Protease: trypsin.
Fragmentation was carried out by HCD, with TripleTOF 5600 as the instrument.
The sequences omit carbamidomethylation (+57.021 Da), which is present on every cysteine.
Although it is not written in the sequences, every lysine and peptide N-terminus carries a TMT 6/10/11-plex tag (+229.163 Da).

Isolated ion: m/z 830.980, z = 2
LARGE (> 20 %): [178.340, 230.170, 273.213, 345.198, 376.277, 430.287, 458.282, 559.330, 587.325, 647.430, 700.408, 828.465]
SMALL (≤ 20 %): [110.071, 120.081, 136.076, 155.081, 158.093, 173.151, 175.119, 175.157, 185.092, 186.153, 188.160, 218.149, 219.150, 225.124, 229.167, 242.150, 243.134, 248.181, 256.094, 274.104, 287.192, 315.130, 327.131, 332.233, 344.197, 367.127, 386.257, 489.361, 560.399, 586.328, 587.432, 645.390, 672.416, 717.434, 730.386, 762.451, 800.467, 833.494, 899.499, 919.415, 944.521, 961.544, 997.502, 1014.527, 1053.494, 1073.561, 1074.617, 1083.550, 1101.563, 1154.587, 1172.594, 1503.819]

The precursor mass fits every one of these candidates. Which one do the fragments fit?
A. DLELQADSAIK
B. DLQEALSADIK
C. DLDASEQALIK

(A)
b and y ions matched to peaks: 16 for A, 8 for B and 5 for C.

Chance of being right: 99%
Ions assigned:
  225.124 internal LE-H2O
  230.170 whole tag
  242.150 internal LQ
  243.134 internal LE
  256.094 internal ADS-H2O
  274.104 internal ADS
  315.130 internal QAD
  345.198 b1
  376.277 y1
  430.287 a2
  458.282 b2
  489.361 y2
  559.330 a3
  560.399 y3
  587.325 b3
  647.430 y4
  672.416 a4
  700.408 b4
  762.451 y5
  800.467 a5
  828.465 b5
  833.494 y6
  899.499 b6
  944.521 y7-NH3
  961.544 y7
  997.502 b7-NH3
  1014.527 b7
  1083.550 b8-H2O
  1101.563 b8
  1154.587 b9-H2O
  1172.594 b9